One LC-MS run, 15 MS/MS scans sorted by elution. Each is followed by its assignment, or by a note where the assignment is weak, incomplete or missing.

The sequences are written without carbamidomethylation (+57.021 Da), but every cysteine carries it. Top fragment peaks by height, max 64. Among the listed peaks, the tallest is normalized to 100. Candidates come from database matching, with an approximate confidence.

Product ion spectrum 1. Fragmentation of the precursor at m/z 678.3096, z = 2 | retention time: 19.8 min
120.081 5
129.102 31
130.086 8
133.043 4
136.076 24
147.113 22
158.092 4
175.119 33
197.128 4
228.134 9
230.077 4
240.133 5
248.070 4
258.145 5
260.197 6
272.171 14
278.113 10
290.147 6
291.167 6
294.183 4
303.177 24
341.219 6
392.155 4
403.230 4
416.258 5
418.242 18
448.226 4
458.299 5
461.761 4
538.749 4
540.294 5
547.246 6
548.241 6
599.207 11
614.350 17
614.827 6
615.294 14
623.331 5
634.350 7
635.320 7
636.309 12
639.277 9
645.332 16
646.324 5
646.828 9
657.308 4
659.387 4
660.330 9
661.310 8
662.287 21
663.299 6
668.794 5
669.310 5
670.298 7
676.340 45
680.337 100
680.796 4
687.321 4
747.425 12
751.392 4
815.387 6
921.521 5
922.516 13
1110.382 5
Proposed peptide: YNNFQM[Oxidation]HLDR at M+2 - near certain, 99%
Source protein: Protein transport protein Sec24D (SEC24D, O94855)
Marked peaks:
120.081	imm(F)
136.076	imm(Y)
158.092	y1-NH3
175.119	y1
278.113	b2
290.147	y2
392.155	b3
403.230	y3
538.749	y8²⁺
540.294	y4
668.794	prec-NH3²⁺
669.310	y5-H2O
670.298	y5-NH3
687.321	y5
815.387	y6

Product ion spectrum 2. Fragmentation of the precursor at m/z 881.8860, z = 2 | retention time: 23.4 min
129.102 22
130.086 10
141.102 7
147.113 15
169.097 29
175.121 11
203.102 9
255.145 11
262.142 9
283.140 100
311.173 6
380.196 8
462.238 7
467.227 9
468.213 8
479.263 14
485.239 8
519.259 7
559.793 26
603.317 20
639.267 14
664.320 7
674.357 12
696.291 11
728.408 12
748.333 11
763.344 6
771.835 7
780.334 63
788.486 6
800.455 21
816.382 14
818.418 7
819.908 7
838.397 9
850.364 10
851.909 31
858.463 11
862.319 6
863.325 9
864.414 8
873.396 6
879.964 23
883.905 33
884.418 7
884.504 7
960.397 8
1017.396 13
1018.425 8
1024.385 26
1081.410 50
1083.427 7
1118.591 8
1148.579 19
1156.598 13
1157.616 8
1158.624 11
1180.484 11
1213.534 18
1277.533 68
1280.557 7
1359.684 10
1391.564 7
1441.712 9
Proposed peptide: TTPANPVGPSGGM[Oxidation]SDDDK at M+1 - very likely, 90%
Source protein: Conserved oligomeric Golgi complex subunit 2 (COG2, Q14746)
Marked peaks:
129.102	y1-H2O
130.086	y1-NH3
147.113	y1
203.102	b2
262.142	y2
283.140	int. PAN
311.173	int. NPV
467.227	b5-H2O
468.213	b5-NH3
479.263	int. PANPV
485.239	b5
639.267	y13²⁺
664.320	b7-NH3
696.291	y14²⁺
748.333	y16-CH4SO²⁺
771.835	y16-NH3²⁺
780.334	y16²⁺
818.418	b9-NH3
960.397	y10-CH4SO
1024.385	y10
1081.410	y11
1180.484	y12
1213.534	y13-CH4SO
1277.533	y13
1391.564	y14

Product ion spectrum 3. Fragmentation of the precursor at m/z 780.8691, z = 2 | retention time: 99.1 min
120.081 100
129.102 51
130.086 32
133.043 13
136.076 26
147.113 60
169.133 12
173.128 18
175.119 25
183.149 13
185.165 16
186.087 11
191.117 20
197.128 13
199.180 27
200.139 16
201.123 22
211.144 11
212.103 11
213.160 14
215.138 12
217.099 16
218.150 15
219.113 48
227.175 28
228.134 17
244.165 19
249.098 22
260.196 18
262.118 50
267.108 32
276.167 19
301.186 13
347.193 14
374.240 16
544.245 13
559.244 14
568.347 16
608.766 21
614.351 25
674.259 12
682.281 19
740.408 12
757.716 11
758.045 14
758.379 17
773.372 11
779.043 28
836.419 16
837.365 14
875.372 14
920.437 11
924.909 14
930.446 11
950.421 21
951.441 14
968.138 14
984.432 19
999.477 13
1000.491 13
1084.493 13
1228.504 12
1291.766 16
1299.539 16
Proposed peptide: FAVDEYSDM[Oxidation]VAVAK - likely, 80%; other - long shot, 20%
Marked peaks:
120.081	imm(F)
129.102	y1-H2O
130.086	y1-NH3
136.076	imm(Y)
147.113	y1
191.117	a2
200.139	y2-H2O
201.123	y2-NH3
218.150	y2
219.113	b2
544.245	b5-H2O
836.419	y8
999.477	y9

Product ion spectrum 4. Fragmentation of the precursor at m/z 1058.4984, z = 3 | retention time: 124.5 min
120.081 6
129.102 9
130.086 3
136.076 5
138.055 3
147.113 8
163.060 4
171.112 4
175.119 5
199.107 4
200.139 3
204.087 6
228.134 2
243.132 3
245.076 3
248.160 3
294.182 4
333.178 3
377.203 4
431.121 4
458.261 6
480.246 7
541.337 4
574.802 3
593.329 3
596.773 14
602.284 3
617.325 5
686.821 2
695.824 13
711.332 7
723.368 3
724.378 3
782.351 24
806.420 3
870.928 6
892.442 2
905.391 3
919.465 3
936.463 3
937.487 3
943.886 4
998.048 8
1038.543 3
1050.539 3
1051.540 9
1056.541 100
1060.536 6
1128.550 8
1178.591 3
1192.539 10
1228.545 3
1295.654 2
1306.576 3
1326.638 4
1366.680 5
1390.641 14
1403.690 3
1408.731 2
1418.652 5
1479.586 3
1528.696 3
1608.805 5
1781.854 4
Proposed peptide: KLESPPPSTNPFLEDEPTPEM[Oxidation]EELATEK at M+2 - very likely, 90%
Source protein: Vacuolar protein sorting-associated protein 53 homolog (VPS53, Q5VIR6)
Marked peaks:
120.081	imm(F)
129.102	y1-H2O
130.086	y1-NH3
147.113	y1
377.203	y3
458.261	b4
480.246	int. PPPST
574.802	b11²⁺
596.773	y10²⁺
602.284	int. PFLED
686.821	y12-H2O²⁺
695.824	y12²⁺
1051.540	b10
1192.539	y10
1295.654	b12
1326.638	y12-CH4SO
1390.641	y12
1781.854	b16

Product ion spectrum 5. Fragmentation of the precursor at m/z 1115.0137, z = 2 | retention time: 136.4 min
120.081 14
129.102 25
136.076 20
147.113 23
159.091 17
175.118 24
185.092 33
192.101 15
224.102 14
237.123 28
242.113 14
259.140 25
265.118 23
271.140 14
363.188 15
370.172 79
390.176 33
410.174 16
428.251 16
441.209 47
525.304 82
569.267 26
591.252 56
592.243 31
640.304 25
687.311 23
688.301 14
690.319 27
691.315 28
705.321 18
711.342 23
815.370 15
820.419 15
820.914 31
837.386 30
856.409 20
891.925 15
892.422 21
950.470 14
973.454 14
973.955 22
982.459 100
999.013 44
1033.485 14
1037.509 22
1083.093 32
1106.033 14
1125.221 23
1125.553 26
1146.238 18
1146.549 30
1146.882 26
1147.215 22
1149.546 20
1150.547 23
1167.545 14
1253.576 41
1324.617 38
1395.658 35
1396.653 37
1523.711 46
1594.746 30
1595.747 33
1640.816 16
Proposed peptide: YTPSGQAGAAASESLFVSNHAY at M+1 - very likely, 90%
Source protein: Fructose-bisphosphate aldolase A (ALDOA, P04075)
Marked peaks:
120.081	imm(F)
136.076	imm(Y)
224.102	int. PSG-H2O
237.123	a2
242.113	int. PSG
265.118	b2
271.140	int. AGAA
370.172	int. PSGQ
390.176	y3
410.174	int. SNHA
441.209	int. PSGQA
591.252	y5
687.311	b7-H2O
690.319	y6
705.321	b7
815.370	b9-H2O
837.386	y7
950.470	y8
973.454	y20-H2O²⁺
973.955	y20-NH3²⁺
982.459	y20²⁺
1037.509	y9
1253.576	y11
1324.617	y12
1395.658	y13
1396.653	y13 13C
1523.711	y15
1594.746	y16
1595.747	y16 13C

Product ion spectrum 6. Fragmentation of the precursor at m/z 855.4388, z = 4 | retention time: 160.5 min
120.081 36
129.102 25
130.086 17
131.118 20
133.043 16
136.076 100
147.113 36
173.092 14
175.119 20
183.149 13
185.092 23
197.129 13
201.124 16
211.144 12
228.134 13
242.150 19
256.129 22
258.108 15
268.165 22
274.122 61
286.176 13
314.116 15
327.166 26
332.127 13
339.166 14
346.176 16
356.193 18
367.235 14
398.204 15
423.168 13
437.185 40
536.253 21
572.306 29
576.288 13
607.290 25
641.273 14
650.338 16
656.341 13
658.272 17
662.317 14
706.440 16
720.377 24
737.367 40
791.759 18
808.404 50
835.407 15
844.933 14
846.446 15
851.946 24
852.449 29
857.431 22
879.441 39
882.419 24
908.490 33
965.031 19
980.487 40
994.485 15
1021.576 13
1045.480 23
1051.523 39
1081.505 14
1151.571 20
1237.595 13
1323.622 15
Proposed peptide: LPEADDIQYPSM[Oxidation]LLLTADHDDRVVPLHSLK at M+1 - very likely, 90%
Source protein: Prolyl endopeptidase (PREP, P48147)
Marked peaks:
129.102	y1-H2O
130.086	y1-NH3
136.076	imm(Y)
147.113	y1
183.149	a2
211.144	b2
268.165	int. LTA-H2O
286.176	int. LTA
314.116	int. PSM[Oxidation]-H2O
332.127	int. PSM[Oxidation]
641.273	b6
791.759	y21³⁺
851.946	y15²⁺
852.449	y15²⁺ 13C
882.419	b8
908.490	y16²⁺
965.031	y17²⁺
1021.576	y18²⁺
1045.480	b9

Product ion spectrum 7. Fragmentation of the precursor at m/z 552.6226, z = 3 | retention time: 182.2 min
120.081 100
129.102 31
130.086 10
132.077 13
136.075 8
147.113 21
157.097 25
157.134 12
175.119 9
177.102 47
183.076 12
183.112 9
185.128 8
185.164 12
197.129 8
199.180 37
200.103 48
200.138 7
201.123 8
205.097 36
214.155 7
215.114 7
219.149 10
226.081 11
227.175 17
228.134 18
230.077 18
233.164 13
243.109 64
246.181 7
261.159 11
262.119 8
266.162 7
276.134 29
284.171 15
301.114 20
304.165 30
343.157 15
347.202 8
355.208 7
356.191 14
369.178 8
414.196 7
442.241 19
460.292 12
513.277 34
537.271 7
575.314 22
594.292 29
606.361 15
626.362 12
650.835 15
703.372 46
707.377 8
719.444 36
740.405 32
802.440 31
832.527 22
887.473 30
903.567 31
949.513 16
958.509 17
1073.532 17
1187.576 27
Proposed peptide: [Carbamyl]-AQIINDAFNLASAHK - likely, 75%; other - long shot, 25%
Marked peaks:
120.081	imm(F)
129.102	y1-H2O
130.086	y1-NH3
147.113	y1
215.114	a2
226.081	b2-NH3
243.109	b2
266.162	y2-H2O
284.171	y2
301.114	int. NDA
355.208	y3
356.191	b3
414.196	int. INDA
442.241	y4
513.277	y5
537.271	y10²⁺
594.292	y11²⁺
626.362	y6
650.835	y12²⁺
707.377	y13²⁺
740.405	y7
887.473	y8
958.509	y9
1073.532	y10
1187.576	y11

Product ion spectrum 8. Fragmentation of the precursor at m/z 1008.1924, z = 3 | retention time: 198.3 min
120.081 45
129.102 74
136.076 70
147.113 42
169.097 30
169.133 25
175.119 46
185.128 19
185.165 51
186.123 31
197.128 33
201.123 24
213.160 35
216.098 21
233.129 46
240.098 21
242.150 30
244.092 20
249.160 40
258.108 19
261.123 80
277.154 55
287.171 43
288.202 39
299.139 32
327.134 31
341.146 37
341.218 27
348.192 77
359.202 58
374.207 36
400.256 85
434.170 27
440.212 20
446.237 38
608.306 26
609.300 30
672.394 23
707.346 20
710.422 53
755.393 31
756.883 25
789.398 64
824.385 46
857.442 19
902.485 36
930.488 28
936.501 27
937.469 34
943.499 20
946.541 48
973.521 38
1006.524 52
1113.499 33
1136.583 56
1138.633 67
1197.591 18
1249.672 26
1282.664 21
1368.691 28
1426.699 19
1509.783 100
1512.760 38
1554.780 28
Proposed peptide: TGKIPVTDEEQTNVPYIYAIGDILEDK at M+1 - very likely, 90%
Source protein: Thioredoxin reductase 1, cytoplasmic (TXNRD1, Q16881)
Marked peaks:
129.102	y1-H2O
136.076	imm(Y)
147.113	y1
242.150	int. AIG
249.160	b5²⁺
287.171	b3
348.192	int. IYA
374.207	int. PYI
400.256	b4
608.306	int. PYIYA
707.346	b13²⁺
755.393	y13²⁺
756.883	b14²⁺
789.398	y7
902.485	y8
973.521	y9
1136.583	y10
1249.672	y11
1509.783	y13
1512.760	b14

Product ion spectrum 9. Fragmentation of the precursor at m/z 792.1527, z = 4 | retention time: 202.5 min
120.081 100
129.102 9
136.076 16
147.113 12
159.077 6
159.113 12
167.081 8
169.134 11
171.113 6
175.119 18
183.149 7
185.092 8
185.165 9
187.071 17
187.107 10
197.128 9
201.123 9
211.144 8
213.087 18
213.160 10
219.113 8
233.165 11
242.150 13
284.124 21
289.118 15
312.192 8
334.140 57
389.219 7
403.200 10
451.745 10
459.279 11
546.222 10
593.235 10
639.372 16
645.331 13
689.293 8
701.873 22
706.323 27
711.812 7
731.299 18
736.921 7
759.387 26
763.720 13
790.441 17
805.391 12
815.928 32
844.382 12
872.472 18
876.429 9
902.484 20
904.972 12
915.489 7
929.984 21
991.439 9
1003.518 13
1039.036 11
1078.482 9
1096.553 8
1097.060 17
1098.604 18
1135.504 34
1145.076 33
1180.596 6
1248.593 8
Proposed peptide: YM[Oxidation]NPAIVAPDAFDIIDLSAGGQLTTDQRR at M+1 - near certain, 98%
Source protein: Ras GTPase-activating-like protein IQGAP1 (IQGAP1, P46940)
Marked peaks:
120.081	imm(F)
136.076	imm(Y)
159.077	int. SA
171.113	int. VA
175.119	y1
185.092	int. PD-CO
185.165	int. IV-CO
187.071	int. DA
201.123	int. LS
213.087	int. PD
213.160	int. IV
219.113	int. AF
242.150	int. QL
284.124	int. APD
334.140	int. DAF
459.279	y3
546.222	int. PDAFD
593.235	b5
645.331	y12²⁺
689.293	b6-NH3
701.873	y13²⁺
706.323	b6
759.387	y14²⁺
763.720	y21³⁺
805.391	b7
815.928	y15²⁺
872.472	y16²⁺
876.429	b8
929.984	y17²⁺
1003.518	y18²⁺
1039.036	y19²⁺
1096.553	y20²⁺
1097.060	y20²⁺ 13C
1145.076	y21²⁺
1180.596	y22²⁺

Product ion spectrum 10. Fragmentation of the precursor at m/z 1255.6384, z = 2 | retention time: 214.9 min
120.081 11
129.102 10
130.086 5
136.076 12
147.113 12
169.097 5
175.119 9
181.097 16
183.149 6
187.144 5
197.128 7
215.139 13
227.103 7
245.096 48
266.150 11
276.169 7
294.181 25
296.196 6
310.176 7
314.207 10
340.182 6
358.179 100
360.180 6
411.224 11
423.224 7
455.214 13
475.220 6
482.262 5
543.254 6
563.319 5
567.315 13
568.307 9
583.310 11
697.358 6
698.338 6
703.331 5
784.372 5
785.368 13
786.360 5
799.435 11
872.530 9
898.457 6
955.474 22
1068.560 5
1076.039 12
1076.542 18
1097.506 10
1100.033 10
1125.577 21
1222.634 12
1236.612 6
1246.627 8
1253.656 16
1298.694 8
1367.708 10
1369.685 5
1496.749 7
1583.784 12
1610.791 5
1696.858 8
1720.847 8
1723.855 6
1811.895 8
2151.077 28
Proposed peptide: M[Oxidation]PIPELDLSELEGLGLSDTATYK at M+2 - near certain, 98%
Source protein: Protein AF1q (MLLT11, Q13015)
Marked peaks:
129.102	y1-H2O
130.086	y1-NH3
136.076	imm(Y)
147.113	y1
181.097	b2-CH4SO
227.103	int. PE
245.096	b2
294.181	b3-CH4SO
310.176	y2
358.179	b3
411.224	y3
455.214	int. PELD
482.262	y4
583.310	y5
697.358	b6
698.338	y6
785.368	y7
898.457	y8
955.474	y9
1068.560	y10
1076.039	y20²⁺
1076.542	y20²⁺ 13C
1125.577	y11
1222.634	prec-CH4SO²⁺
1236.612	b11-H2O
1367.708	y13
1496.749	y14
1583.784	y15
1610.791	b15
1696.858	y16
1811.895	y17
2151.077	y20

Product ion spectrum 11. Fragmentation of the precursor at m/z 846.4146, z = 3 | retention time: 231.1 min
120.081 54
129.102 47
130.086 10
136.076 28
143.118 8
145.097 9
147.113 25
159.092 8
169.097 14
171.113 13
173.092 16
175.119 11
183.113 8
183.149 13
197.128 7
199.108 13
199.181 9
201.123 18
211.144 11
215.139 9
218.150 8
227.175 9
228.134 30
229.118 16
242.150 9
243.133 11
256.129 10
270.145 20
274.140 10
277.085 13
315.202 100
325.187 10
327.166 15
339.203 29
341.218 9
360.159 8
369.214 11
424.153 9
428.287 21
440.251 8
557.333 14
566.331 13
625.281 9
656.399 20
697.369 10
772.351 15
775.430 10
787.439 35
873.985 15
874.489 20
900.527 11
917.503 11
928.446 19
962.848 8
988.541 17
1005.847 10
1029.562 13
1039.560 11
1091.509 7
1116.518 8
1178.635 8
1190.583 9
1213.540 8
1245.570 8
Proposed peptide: INPLQMEEEEFM[Oxidation]EIMVEIPAK at M+1 - near certain, 99%
Marked peaks:
120.081	imm(F)
129.102	y1-H2O
130.086	y1-NH3
147.113	y1
169.097	int. PA
183.149	int. PL-CO
201.123	y2-NH3
211.144	int. PL
215.139	int. EI-CO
218.150	y2
228.134	b2
229.118	int. VE
242.150	int. LQ
243.133	int. EI
277.085	int. M[Oxidation]E
315.202	y3
325.187	b3
339.203	int. PLQ
360.159	int. MVE
424.153	int. EFM[Oxidation]
428.287	y4
557.333	y5
566.331	b5
656.399	y6
697.369	b6
787.439	y7
900.527	y8
1029.562	y9
1213.540	b10

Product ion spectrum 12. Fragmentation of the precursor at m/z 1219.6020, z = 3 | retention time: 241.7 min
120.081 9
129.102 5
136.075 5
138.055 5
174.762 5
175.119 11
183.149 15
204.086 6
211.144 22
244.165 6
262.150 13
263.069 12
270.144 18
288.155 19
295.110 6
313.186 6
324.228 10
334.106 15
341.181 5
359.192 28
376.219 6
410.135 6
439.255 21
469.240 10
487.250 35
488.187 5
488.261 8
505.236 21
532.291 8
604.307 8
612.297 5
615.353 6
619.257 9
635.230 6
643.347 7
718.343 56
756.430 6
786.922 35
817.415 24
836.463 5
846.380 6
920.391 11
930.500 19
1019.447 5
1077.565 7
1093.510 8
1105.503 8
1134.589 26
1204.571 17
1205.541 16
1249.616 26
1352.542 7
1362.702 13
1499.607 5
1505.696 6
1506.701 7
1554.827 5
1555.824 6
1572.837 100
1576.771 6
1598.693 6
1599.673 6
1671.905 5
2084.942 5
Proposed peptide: SSLAQPQMM[Dioxidation]VVSDVADM[Oxidation]FVPLLDGFLVNVNESR - toss-up, 45%; SSLAQPQM[Dioxidation]MVVSDVADM[Oxidation]FVPLLDGFLVNVNESR - toss-up, 40%
The peaks do not settle the modification site.
Source protein: Protein transport protein Sec24C (SEC24C, P53992)
Marked peaks, taking the likeliest candidate:
120.081	imm(F)
175.119	y1
183.149	int. PL-CO
211.144	int. PL
262.150	y2
263.069	int. DM[Oxidation]
270.144	b3-H2O
288.155	b3
295.110	int. M[Oxidation]F
313.186	int. LAQ
324.228	int. PLL
334.106	int. ADM[Oxidation]
341.181	b4-H2O
359.192	b4
410.135	int. DM[Oxidation]F
439.255	int. PLLD
469.240	b5-H2O
487.250	b5
505.236	y4
604.307	y5
619.257	int. PQMM[Dioxidation]V
643.347	int. PLLDGF
718.343	y6
786.922	y14²⁺
817.415	y7
836.463	y15²⁺
930.500	y8
1077.565	y9
1105.503	b10
1134.589	y10
1204.571	b11
1249.616	y11
1362.702	y12
1505.696	b14
1506.701	b14 13C
1554.827	y14-H2O
1555.824	y14-H2O 13C
1572.837	y14
1576.771	y28-H2O²⁺
1671.905	y15
2084.942	b19

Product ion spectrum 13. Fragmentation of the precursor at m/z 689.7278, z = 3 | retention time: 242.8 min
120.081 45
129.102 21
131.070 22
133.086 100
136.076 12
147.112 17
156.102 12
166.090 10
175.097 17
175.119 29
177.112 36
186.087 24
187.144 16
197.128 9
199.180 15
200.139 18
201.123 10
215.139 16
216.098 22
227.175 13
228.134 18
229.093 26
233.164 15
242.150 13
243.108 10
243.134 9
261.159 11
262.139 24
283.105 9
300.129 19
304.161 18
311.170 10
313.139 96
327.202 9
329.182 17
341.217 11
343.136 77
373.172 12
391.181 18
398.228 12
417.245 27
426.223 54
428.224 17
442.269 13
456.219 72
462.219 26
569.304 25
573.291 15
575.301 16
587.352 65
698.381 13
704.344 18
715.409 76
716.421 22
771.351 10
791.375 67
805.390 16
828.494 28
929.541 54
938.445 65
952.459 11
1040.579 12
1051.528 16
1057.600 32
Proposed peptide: [Carbamyl]-GQNLLLTNLQTIQGILER - very likely, 85%; other - long shot, 15%
Source protein: Nucleoprotein TPR (TPR, P12270)
Marked peaks:
175.119	y1
229.093	b2
304.161	y2
311.170	int. LTN-H2O
329.182	int. LTN
341.217	int. NLL
343.136	b3
417.245	y3
428.224	a4
442.269	int. LLTN
456.219	b4
569.304	b5
587.352	y5
698.381	y6-NH3
715.409	y6
828.494	y7
929.541	y8
1040.579	y9-NH3
1057.600	y9

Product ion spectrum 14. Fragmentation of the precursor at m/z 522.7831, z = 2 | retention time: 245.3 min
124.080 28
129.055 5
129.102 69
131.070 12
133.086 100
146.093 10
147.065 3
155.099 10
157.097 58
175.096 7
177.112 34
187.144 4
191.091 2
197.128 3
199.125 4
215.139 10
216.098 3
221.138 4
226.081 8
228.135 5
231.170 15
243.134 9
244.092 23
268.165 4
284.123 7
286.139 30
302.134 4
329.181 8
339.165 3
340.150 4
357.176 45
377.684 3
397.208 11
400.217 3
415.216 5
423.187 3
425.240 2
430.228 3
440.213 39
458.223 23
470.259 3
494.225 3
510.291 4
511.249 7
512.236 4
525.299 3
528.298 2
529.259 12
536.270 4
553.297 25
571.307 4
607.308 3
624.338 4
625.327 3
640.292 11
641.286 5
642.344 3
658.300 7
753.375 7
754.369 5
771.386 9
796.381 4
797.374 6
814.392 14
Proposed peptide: [Carbamyl]-LEATINELV - very likely, 90%
Source protein: Thioredoxin (TXN, P10599)
Marked peaks:
129.102	a1
157.097	b1
187.144	int. TI-CO
197.128	int. TI-H2O
215.139	int. TI
216.098	int. NE-CO
226.081	int. NE-H2O
228.135	int. IN
231.170	y2
243.134	int. EL
244.092	int. NE
284.123	int. EAT-H2O
286.139	b2
302.134	int. EAT
329.181	a3
339.165	b3-H2O
357.176	b3
400.217	int. ATIN
415.216	int. EATI
430.228	a4
440.213	b4-H2O
458.223	b4
470.259	int. INEL
553.297	b5-H2O
571.307	b5
796.381	b7-H2O
814.392	b7

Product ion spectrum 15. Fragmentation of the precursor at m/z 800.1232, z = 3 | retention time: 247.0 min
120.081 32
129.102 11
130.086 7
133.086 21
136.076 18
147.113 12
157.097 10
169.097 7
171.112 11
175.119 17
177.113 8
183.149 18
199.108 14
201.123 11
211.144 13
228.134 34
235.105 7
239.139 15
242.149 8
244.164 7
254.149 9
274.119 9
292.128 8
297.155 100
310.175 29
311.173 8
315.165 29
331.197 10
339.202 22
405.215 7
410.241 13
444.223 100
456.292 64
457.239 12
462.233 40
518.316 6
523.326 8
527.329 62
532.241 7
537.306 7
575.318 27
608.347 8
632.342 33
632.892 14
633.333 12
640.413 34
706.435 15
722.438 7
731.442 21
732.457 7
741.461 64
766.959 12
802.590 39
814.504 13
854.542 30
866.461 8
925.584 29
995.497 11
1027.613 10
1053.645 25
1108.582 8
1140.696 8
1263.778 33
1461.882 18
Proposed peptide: [Carbamyl]-ALSFLGFSAPTPIQALTLAPAIR - very likely, 90%
Source protein: ATP-dependent RNA helicase DDX24 (DDX24, Q9GZR7)
Marked peaks:
120.081	imm(F)
169.097	int. AP
171.112	int. LG
175.119	y1
183.149	int. PI-CO
199.108	int. PT
201.123	int. LS
211.144	int. PI
228.134	b2
235.105	int. SF
242.149	int. IQ
274.119	int. GFS-H2O
292.128	int. GFS
297.155	b3-H2O
315.165	b3
339.202	int. PIQ
405.215	int. SFLG
410.241	int. PIQA
444.223	b4-H2O
456.292	y4
462.233	b4
518.316	y10-H2O²⁺
523.326	int. PIQAL
527.329	y5
537.306	int. PTPIQ
575.318	b5
632.342	b6
640.413	y6
722.438	y14-H2O²⁺
731.442	y14²⁺
741.461	y7
766.959	y15²⁺
854.542	y8
925.584	y9
1053.645	y10
1263.778	y12
1461.882	y14

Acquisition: Derived from Homo sapiens. The proteins had been digested by trypsin. Which fragmentation method? HCD.